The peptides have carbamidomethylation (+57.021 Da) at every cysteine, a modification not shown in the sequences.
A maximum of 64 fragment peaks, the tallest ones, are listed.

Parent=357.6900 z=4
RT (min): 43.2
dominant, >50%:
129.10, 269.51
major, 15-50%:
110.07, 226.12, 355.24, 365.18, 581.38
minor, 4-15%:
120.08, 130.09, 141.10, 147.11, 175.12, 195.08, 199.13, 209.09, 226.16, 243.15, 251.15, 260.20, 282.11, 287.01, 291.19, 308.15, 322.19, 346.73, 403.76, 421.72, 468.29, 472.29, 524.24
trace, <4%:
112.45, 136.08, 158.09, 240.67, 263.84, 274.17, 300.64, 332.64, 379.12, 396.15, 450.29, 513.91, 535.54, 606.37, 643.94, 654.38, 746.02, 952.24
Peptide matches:
#1 KNPS[Phospho]DPKLAHLK (confident)
Modifications: phosphorylation on S4
Molecular formula: C60H103N18O20P
Error: -1.7 ppm
Matched intensity: 71%
Bonds covered: 8 of 11
Protein: Delta(14)-sterol reductase LBR (LBR, Q14739)
Protein positions: 513-524
Species: Homo sapiens
Observed mass: 1426.731 Da
Order not fixed by the main ion series: K1-N2, P3-D5
Labelled peaks: 110.07 -> immonium H, 129.10 -> y1-H2O+, 130.09 -> y1-NH3+, 147.11 -> y1+, 199.13 -> y3++, 226.12 -> b2-NH3+, 226.16 -> int PK, 243.15 -> b2+, 251.15 -> int HL, 260.20 -> y2+, 269.51 -> y7+++, 291.19 -> y5++, 322.19 -> b3-H2O+, 346.73 -> y6-NH3++, 355.24 -> y6++, 403.76 -> y7++, 450.29 -> y4-H2O+, 468.29 -> y4+, 524.24 -> b5-H3PO4+, 581.38 -> y5+

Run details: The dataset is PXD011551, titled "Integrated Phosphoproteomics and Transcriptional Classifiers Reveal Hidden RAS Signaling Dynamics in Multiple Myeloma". The sample is from Homo sapiens. Experimental condition: health: multiple myeloma; strain: AMO-1; extract: phosphopeptide enrichment (Fe3+-IMAC). Protease for the digest: trypsin. Fragmentation was carried out by HCD, with Q Exactive Plus as the instrument.